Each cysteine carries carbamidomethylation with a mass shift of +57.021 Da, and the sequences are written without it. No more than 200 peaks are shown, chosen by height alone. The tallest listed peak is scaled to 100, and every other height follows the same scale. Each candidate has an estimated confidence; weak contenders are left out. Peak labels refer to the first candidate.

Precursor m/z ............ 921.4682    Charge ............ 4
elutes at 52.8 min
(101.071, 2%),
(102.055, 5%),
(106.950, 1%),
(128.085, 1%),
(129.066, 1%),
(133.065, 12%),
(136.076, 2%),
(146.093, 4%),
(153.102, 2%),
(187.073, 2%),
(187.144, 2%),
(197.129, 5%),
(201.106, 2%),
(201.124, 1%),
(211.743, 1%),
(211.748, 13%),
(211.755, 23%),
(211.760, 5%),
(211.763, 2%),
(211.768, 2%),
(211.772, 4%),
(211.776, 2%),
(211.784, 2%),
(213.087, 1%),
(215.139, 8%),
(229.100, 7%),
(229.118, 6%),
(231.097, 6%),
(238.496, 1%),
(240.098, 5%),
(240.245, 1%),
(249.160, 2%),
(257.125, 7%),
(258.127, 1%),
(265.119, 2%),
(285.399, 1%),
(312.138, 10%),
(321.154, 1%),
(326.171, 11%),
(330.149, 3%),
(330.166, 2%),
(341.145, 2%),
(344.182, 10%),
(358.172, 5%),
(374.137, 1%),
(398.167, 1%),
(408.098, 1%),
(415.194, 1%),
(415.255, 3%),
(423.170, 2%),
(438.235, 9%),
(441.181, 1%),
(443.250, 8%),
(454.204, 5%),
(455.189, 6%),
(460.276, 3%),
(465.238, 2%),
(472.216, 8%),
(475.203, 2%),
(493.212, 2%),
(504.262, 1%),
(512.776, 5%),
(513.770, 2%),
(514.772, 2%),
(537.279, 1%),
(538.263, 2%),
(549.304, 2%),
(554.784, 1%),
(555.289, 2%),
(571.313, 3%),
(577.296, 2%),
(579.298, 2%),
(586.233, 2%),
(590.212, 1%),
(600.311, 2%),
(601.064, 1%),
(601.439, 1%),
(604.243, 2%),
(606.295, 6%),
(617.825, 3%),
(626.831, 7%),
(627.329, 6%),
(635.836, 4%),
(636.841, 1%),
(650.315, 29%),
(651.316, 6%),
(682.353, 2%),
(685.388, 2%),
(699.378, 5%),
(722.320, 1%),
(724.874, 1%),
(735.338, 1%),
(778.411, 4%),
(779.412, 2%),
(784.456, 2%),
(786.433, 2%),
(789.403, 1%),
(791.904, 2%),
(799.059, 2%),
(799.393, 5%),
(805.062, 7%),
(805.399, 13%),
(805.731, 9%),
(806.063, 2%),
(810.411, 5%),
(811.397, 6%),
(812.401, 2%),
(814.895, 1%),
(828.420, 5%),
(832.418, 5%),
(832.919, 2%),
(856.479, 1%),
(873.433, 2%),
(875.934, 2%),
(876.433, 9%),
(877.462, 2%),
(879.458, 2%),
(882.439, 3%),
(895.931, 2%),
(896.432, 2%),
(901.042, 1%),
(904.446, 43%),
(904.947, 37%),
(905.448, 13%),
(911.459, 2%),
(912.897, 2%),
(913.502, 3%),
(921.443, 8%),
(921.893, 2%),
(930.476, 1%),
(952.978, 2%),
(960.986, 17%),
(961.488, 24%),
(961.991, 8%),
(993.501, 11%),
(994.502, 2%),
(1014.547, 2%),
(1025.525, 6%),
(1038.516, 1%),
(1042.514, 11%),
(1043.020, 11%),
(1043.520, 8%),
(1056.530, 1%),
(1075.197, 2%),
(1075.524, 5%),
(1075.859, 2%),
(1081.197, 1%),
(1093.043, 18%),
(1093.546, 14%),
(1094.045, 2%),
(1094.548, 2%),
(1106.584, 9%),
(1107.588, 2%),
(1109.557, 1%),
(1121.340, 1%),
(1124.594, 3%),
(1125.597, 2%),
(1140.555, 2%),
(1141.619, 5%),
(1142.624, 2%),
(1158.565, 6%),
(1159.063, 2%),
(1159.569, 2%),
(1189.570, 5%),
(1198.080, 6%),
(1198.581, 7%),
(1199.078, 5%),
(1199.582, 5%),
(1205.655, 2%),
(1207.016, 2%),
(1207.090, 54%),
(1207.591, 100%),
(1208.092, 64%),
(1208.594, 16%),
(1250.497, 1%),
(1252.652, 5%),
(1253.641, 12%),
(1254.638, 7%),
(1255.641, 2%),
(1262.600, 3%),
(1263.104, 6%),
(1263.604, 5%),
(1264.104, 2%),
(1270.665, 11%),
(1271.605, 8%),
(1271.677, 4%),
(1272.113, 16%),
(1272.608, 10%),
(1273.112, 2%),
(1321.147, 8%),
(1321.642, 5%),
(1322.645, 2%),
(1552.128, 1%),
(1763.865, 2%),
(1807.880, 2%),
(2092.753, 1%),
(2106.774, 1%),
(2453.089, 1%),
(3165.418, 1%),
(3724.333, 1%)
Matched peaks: immonium Q 101.071; immonium E 102.055; immonium Y 136.076; b2-H2O 213.087; b2 231.097; int(PMT-H2O) 312.138; int(VEP) 326.171; int(PMT) 330.149; int(TEV) 330.166; int(ITE) 344.182; y3 438.235; int(ITEV) 443.250; int(PMTY) 493.212; int(PMTYL) 606.295; y5 650.315; y5 isotope 651.316; y12++ 724.874; y6 778.411; y6 isotope 779.412; b14-NH3++ 791.904; y21+++ 805.062; y21+++ isotope 805.399; y21+++ 2nd isotope 805.731; y21+++ 3rd isotope 806.063; y14++ 832.418; y14++ isotope 832.919; b15-NH3++ 873.433; y15++ 875.934; y7 879.458; y16-NH3++ 895.931; y16-NH3++ isotope 896.432; y16++ 904.446; y16++ isotope 904.947; y16++ 2nd isotope 905.448; y17++ 960.986; y17++ isotope 961.488; y17++ 2nd isotope 961.991; y8 993.501; y8 isotope 994.502; y18++ 1042.514; y18++ isotope 1043.020; y18++ 2nd isotope 1043.520; y19++ 1093.043; y19++ isotope 1093.546; y19++ 2nd isotope 1094.045; y19++ 3rd isotope 1094.548; y9 1106.584; y9 isotope 1107.588; b20-NH3++ 1109.557; y20++ 1158.565; y20++ isotope 1159.063; y20++ 2nd isotope 1159.569; y21-H2O++ 1198.080; y21-H2O++ isotope 1198.581; y21-H2O++ 2nd isotope 1199.078; y21-H2O++ 3rd isotope 1199.582; y10 1205.655; y21++ 1207.090; y21++ isotope 1207.591; y21++ 2nd isotope 1208.092; y21++ 3rd isotope 1208.594; y22-H2O++ 1262.600; y22-NH3++ 1263.104; y22-NH3++ isotope 1263.604; y22-NH3++ 2nd isotope 1264.104; y22++ 1271.605; y22++ isotope 1272.113; y22++ 2nd isotope 1272.608; y22++ 3rd isotope 1273.112; y23++ 1321.147; y23++ isotope 1321.642; y16 1807.880
Ranking:
1. TEAK[+42.0106]ITEVKVEPMTYLGSSQNEVLNTKPDYQK [0.75]
2. [+42.0106]-TEAKITEVKVEPMTYLGSSQNEVLNTKPDYQK [0.15]
3. TEAKITEVK[+42.0106]VEPMTYLGSSQNEVLNTKPDYQK [0.10]
Species: Homo sapiens; Neutral mass: 3681.844 Da

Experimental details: Sample from Homo sapiens. Conditions of this sample: strain: U2OS; material: cells; extract: SUMO-modified peptides enriched; method: Q Exactive HF, fractionated; fraction: fraction 4. Fragmentation used: HCD.